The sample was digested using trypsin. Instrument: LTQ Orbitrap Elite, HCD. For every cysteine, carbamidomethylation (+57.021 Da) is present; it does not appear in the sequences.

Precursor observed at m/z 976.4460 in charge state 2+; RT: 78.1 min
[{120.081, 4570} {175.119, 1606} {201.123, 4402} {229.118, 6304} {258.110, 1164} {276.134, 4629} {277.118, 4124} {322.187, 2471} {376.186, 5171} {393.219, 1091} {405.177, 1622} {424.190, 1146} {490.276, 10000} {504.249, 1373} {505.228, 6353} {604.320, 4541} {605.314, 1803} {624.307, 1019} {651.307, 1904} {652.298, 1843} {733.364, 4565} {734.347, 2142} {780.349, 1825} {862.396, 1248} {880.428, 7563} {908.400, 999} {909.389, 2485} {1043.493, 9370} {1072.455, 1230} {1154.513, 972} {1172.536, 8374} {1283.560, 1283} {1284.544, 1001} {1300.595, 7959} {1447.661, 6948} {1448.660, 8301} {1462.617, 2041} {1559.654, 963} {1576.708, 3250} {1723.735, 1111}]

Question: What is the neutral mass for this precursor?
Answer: In daltons, 1950.877, from (m/z − 1.00728) × 2.

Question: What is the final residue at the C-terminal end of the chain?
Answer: That is arginine (R).

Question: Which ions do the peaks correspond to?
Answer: 120.081 (imm. F) | 175.119 (y1+) | 201.123 (a2+) | 229.118 (b2+) | 258.110 (internal-QE) | 276.134 (internal-FQ) | 277.118 (internal-FQ(+0.98)) | 322.187 (y2+) | 376.186 (b3+) | 393.219 (y3+) | 405.177 (internal-Q(+0.98)FQ) | 490.276 (y4+) | 505.228 (b4+) | 604.320 (y5+) | 652.298 (b5+) | 733.364 (y6+) | 780.349 (b6+) | 862.396 (y13++) | 880.428 (y7+) | 909.389 (b7+) | 1043.493 (y8+) | 1072.455 (b8+) | 1154.513 (y9-H2O+) | 1172.536 (y9+) | 1283.560 (y10-NH3+) | 1300.595 (y10+) | 1447.661 (y11+) | 1448.660 (y11+ 13C) | 1462.617 (b11+) | 1559.654 (b12+) | 1576.708 (y12+)

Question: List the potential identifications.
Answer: DIFQ(+0.98)FQEYFENPAFR
Confidence in the match: 99%

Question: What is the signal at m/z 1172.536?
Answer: For m/z 1172.536, the assignment is y9+: the last 9 residues (EYFENPAFR), charge 1+.